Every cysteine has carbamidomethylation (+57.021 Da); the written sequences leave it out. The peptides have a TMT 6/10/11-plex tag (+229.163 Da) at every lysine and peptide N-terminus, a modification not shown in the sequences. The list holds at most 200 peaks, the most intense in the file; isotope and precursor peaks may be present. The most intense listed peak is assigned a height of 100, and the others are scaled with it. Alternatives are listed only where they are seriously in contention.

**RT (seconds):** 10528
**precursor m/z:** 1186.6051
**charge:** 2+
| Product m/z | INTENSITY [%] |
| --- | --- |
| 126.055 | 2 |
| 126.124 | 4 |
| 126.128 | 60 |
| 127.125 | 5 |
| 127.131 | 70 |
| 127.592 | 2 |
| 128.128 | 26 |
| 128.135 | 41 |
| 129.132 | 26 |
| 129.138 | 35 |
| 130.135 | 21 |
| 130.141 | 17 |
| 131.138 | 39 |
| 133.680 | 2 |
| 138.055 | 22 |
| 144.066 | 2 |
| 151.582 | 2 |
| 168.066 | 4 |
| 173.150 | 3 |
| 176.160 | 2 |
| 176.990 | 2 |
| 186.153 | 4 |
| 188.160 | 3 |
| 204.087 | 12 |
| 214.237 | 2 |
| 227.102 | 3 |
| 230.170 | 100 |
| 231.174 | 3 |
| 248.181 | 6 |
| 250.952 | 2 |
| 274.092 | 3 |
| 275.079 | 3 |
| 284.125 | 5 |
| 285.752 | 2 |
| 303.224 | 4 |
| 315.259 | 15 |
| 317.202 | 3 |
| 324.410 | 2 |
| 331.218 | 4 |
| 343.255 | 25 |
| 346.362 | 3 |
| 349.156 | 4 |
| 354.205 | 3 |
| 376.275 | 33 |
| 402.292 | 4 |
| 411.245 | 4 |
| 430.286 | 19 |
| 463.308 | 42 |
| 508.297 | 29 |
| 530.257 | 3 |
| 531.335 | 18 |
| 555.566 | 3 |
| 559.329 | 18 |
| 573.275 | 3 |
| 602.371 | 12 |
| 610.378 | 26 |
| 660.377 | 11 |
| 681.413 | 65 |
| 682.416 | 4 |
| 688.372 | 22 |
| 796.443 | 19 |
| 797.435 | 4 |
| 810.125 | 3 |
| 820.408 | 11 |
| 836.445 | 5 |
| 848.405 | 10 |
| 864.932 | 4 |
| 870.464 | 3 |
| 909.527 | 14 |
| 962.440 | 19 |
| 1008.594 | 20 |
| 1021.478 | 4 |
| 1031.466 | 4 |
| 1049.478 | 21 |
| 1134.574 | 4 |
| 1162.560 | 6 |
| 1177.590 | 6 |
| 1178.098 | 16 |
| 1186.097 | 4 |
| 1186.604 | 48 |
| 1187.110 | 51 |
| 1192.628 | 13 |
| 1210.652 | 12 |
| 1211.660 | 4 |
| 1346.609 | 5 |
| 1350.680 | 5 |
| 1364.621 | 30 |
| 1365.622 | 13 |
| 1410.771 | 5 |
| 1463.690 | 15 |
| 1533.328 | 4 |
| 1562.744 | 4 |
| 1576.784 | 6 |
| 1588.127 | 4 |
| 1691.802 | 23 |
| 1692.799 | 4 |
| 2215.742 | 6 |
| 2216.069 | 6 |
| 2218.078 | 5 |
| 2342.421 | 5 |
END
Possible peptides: {"LSEECNSLSDVLDAFSK": "near certain, 99%"}
Calculated monoisotopic mass: 2371.1983 Da | Cleavages seen: 15 of 16 | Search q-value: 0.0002 | Taxon: Homo sapiens | Observed mass: 2371.196 Da
Peak assignments: tag ion = 230.170, tag reporter = 127.131, y4+ = 681.413, tag reporter = 126.128, precursor++ iso1 = 1187.110, precursor++ = 1186.604, y2+ = 463.308, tag reporter = 128.135, tag reporter = 131.138, tag reporter = 129.138, y1+ = 376.275, b10+ = 1364.621, tag reporter = 129.132, tag reporter = 128.128, y3+ = 610.378, b1+ = 343.255, b13+ = 1691.802, b4+ = 688.372, b7+ = 1049.478, tag reporter = 130.135, y7+ = 1008.594, y5+ = 796.443, b2+ = 430.286, b6+ = 962.440, a3+ = 531.335, b3+ = 559.329, tag reporter = 130.141, precursor-NH3++ = 1178.098, a1+ = 315.259, b11+ = 1463.690, y6+ = 909.527, b10+ iso1 = 1365.622, y9+ = 1210.652, a4+ = 660.377, a5+ = 820.408, b5+ = 848.405, b12+ = 1576.784, b8+ = 1162.560, y11+ = 1410.771, tag reporter = 127.125, b10-H2O+ = 1346.609, a8+ = 1134.574, y4+ iso1 = 682.416, b13+ iso1 = 1692.799, a2+ = 402.292, a7+ = 1021.478, tag reporter = 126.124, y9+ iso1 = 1211.660, b7-H2O+ = 1031.466, tag ion iso1 = 231.174, CN internal = 275.079

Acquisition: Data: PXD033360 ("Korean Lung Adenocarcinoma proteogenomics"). Sample from Homo sapiens. Sample details: material: lung tissue; clinical group: never-smoker lung adenocarcinoma without EGFR or ALK alteration; extract: tryptic peptides, high-pH reversed-phase fraction, global proteome; fraction: 19. Digest: trypsin. Mass spectrometer: Q Exactive. Fragmentation method: HCD.